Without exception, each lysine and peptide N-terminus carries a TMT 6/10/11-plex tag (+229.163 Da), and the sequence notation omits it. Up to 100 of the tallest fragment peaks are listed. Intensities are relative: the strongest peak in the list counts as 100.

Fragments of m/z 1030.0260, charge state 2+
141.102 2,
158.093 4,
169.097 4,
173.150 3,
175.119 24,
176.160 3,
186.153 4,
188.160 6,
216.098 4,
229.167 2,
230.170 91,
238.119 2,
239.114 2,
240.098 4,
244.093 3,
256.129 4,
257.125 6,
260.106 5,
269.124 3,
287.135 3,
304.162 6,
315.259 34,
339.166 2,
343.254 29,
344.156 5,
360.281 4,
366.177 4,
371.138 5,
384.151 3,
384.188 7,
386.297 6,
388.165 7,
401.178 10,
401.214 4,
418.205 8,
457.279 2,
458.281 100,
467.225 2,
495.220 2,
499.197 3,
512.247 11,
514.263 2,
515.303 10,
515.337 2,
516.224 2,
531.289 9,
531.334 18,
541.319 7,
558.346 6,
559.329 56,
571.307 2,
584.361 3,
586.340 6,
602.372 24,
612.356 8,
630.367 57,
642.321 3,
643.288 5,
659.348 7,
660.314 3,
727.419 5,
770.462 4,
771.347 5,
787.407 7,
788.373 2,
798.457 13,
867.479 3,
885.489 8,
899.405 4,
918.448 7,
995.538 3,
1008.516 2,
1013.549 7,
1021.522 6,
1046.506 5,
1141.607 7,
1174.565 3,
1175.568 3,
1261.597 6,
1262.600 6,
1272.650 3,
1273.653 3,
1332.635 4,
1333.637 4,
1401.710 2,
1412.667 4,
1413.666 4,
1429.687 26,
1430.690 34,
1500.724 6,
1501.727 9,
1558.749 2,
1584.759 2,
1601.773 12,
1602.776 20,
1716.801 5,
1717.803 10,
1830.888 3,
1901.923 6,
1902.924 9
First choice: IDTAPASQQMQQLNER
ID confidence: firm
Elemental formula: C82[13C]4H144N25[15N]O30S | Theoretical neutral mass: 2058.0367 Da | Mass error: +0.4 ppm | Matched intensity: 86% | Backbone bonds with an ion: 15 of 15 | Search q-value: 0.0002 | Protein match: Muscle-specific protein 300 kDa (Msp300, M9MRD1) | Location: 1472-1487 | Protein's organism: Drosophila melanogaster | Measured neutral mass: 2058.037 Da | Order not fixed by the main ion series: none
Peak identities: 458.281 -> b2, 230.170 -> intact tag, 630.367 -> b4, 559.329 -> b3, 1430.690 -> y12 13C, 315.259 -> a1, 343.254 -> b1, 1429.687 -> y12, 602.372 -> a4, 175.119 -> y1, 1602.776 -> y14 13C, 531.334 -> a3, 798.457 -> b6, 1601.773 -> y14, 512.247 -> int PASQQ, 1717.803 -> y15 13C, 401.178 -> y3-NH3, 531.289 -> y4, 1501.727 -> y13 13C, 612.356 -> b4-H2O, 885.489 -> b7, 418.205 -> y3, 388.165 -> int QQM, 659.348 -> y5, 918.448 -> y7, 787.407 -> y6, 541.319 -> b3-H2O, 1013.549 -> b8, 384.188 -> int PASQ, 1141.607 -> b9, 1262.600 -> y10 13C, 1261.597 -> y10, 1021.522 -> p-NH3++, 1500.724 -> y13, 257.125 -> int QQ, 304.162 -> y2, 260.106 -> int QM, 1046.506 -> y8, 1716.801 -> y15, 727.419 -> b5, 643.288 -> int PASQQM, 344.156 -> int SQQ, 1333.637 -> y11 13C, 216.098 -> int SQ, 770.462 -> a6, 169.097 -> int AP, 1413.666 -> y12-NH3 13C, 1332.635 -> y11, 1412.667 -> y12-NH3, 256.129 -> int PAS, 158.093 -> y1-NH3, 1175.568 -> y9 13C, 1174.565 -> y9, 287.135 -> y2-NH3, 244.093 -> int NE, 1273.653 -> b10 13C, 1272.650 -> b10, 867.479 -> b7-H2O, 642.321 -> y5-NH3, 995.538 -> b8-H2O, 516.224 -> int QQMQ, 514.263 -> y4-NH3, 238.119 -> int PAS-H2O, 141.102 -> int AP-CO, 1584.759 -> y14-NH3

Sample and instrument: The sample was prepared from Drosophila melanogaster. Sample details: run type: fraction series; strain: w1118; material: thorax (skeletal muscle), male; mixed conditions: age 1 week and 8 weeks; fraction: 11. The digest was prepared with trypsin. MS2 spectra: HCD, acquired on Orbitrap Fusion.